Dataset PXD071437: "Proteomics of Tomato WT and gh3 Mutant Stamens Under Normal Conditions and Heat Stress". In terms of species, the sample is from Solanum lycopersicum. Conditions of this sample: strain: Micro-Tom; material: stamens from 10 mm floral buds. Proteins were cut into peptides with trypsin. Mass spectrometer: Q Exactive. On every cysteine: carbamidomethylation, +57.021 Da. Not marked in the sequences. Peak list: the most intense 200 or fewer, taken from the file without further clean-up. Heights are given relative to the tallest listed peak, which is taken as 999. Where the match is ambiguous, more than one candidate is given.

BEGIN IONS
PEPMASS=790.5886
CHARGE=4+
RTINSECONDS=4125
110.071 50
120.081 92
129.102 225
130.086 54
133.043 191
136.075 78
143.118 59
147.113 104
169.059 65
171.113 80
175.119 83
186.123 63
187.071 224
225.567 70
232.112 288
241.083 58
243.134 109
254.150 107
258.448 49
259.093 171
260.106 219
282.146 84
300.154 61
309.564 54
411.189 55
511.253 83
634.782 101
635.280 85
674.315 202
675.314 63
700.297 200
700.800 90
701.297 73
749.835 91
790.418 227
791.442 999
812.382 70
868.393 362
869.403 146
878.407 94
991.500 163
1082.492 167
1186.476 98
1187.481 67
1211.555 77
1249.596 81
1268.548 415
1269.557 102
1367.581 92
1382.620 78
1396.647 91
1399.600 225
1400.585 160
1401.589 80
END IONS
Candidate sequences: {"EGLEEEMDRDPTVCVMGEDVGHYGGSYK": "90%"}
Modifications: only the fixed ones
Theoretical neutral mass: 3158.3267 Da
Intensity explained: 63%
Species: Solanum lycopersicum
Precursor neutral mass: 3158.325 Da
Ions assigned:
m/z 110.071: H immonium
m/z 129.102: y1-H2O
m/z 130.086: y1-NH3
m/z 133.043: C(cam) immonium
m/z 136.075: Y immonium
m/z 143.118: int. GL-CO
m/z 147.113: y1
m/z 169.059: b2-H2O
m/z 171.113: int. GL
m/z 187.071: b2
m/z 232.112: int. VC-CO
m/z 241.083: int. EE-H2O
m/z 243.134: int. LE
m/z 259.093: int. EE
m/z 260.106: int. VC
m/z 282.146: b3-H2O
m/z 300.154: b3
m/z 411.189: b4-H2O
m/z 511.253: y5
m/z 634.782: y12++
m/z 635.280: y12++ isotope
m/z 674.315: y6
m/z 675.314: y6 isotope
m/z 700.297: y13++
m/z 700.800: y13++ isotope
m/z 701.297: y13++ 2nd isotope
m/z 749.835: y14++
m/z 868.393: y8
m/z 869.403: y8 isotope
m/z 1082.492: y10
m/z 1186.476: b10-H2O
m/z 1187.481: b10-H2O isotope
m/z 1268.548: y12
m/z 1269.557: y12 isotope
m/z 1399.600: y13